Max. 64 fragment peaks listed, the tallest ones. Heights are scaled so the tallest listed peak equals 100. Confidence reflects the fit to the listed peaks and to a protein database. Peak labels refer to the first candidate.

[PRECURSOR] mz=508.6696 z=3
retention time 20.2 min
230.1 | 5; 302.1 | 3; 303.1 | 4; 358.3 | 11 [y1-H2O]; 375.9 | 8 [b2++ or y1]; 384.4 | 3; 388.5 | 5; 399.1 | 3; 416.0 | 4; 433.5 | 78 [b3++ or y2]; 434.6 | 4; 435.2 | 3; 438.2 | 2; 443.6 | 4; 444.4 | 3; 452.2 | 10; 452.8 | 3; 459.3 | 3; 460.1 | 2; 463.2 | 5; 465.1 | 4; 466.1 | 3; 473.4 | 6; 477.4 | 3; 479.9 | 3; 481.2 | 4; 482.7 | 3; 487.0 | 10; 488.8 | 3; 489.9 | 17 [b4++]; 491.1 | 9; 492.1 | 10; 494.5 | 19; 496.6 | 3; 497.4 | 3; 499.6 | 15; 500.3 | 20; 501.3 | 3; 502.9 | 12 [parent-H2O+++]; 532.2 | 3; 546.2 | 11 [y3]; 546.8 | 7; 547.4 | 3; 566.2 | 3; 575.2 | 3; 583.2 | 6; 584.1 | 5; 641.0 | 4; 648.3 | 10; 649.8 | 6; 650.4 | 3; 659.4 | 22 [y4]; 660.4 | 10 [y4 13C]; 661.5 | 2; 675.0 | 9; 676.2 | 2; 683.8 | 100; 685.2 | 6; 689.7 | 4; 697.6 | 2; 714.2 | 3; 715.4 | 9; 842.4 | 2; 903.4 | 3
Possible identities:
#1 (tmt)-YK(tmt)DLIGK(tmt) (0.95)
Modifications: a TMT 6/10/11-plex tag on the N-terminus, a TMT 6/10/11-plex tag on K2 and a TMT 6/10/11-plex tag on K7
Calculated monoisotopic mass: 1522.9691 Da
Mass error: +11.7 ppm
Cleavages seen: 2 of 6
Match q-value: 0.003
Precursor neutral mass: 1522.987 Da
Stretches of unproven order: Y1-D3, I5-K7

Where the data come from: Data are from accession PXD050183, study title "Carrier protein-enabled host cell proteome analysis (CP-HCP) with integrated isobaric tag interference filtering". The biological material was derived from Escherichia coli. Sample details: strain: DH5-alpha; material: cell lysate digest; medium: LB broth. Cleaved with trypsin. Precursors were fragmented using CID; instrument: Orbitrap Fusion. Fragment tolerance: 0.5 m/z.